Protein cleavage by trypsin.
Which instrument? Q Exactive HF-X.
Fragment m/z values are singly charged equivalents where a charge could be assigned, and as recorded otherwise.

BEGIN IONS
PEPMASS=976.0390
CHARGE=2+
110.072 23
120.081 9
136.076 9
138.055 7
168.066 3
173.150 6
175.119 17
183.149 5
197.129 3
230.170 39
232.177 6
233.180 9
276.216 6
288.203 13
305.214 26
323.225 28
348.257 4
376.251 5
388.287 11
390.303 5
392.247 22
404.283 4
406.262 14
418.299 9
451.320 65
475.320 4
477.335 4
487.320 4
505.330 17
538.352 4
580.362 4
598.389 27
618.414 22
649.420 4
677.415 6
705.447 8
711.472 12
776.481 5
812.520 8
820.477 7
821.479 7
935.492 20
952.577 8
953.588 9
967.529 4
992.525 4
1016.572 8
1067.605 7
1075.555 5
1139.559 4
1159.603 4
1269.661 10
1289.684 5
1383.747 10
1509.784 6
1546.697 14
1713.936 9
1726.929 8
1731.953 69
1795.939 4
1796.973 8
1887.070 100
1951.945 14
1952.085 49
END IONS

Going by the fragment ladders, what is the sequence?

The precursor's neutral mass is 1950.063 Da, given m/z 976.0390 and charge 2+.

The y ladder begins at 19.018 (water plus a proton) and is read from the C-terminus:
y1 451.320: +432.302 = K(+304.21)
y2 598.389: +147.069 = F
y3 711.472: +113.083 = L/I
y4 812.520: +101.048 = T
y6 1016.572: +204.052 = a gap that may be G + M(+15.99) (this step gives no order)
From the final y ion to the whole peptide (MH+): 934.50 = residues not identified by this step

Series: b; read from: N-terminus; start: a proton (1.007):
b1 392.247: +391.240 = S with the terminal +304.21
b2 505.330: +113.083 = L/I
b3 618.414: +113.084 = L/I
b4 705.447: +87.033 = S
b5 820.477: +115.030 = D
b6 935.492: +115.015 = D
b7 992.525: +57.033 = G
b8 1139.559: +147.034 = M(+15.99)

Calculated mass 1950.063 Da; matched peptide [TMTpro]-SILSDDGM[Oxidation]TLFK[TMTpro]. These steps cannot tell L from I.

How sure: 0.99
What each peak is: y1 451.320, y2 598.389, y3 711.472, y4 812.520, y6 1016.572, b1 392.247, b2 505.330, b3 618.414, b4 705.447, b5 820.477, b6 935.492, b7 992.525, b8 1139.559, y6-64 952.577, y7-64 1067.605, y9-64 1269.661, b2-18 487.320, b8-64 1075.555, b10-64 1289.684, a2 477.335, precursor-17(2+) 967.529, imm. F 120.081, whole tag 305.214, b5 iso1 821.479, y6-64 iso1 953.588